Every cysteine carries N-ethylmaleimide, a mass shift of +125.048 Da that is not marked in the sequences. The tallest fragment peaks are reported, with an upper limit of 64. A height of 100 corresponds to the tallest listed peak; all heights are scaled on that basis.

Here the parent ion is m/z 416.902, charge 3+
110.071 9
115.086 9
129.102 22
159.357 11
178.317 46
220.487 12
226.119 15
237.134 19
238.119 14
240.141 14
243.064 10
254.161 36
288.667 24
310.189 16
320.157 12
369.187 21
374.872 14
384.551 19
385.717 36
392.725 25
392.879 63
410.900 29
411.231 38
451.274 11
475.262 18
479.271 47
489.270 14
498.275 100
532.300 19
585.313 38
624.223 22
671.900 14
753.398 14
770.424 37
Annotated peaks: 770.424 = y7; 385.717 = y7++; 498.275 = y9++ +PQ; 384.551 = y10+++ +R; 254.161 = b2 +PR; 479.271 = b4 +PQ; 240.141 = b4++; 288.667 = b5++ +P; 489.270 = b9++; 585.313 = y5-NH3; 753.398 = y7-NH3; 237.134 = b2-NH3; 451.274 = a4; 410.900 = p-H2O+++; 411.231 = p-NH3+++; 226.119 = int. PQ
Top candidate: PRPQPASSRPR (70%)
Measured neutral mass: 1247.684 Da

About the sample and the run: The study's record names Yarrowia lipolytica and Rhodotorula toruloides. enzyme=trypsin. Dissociation method: HCD.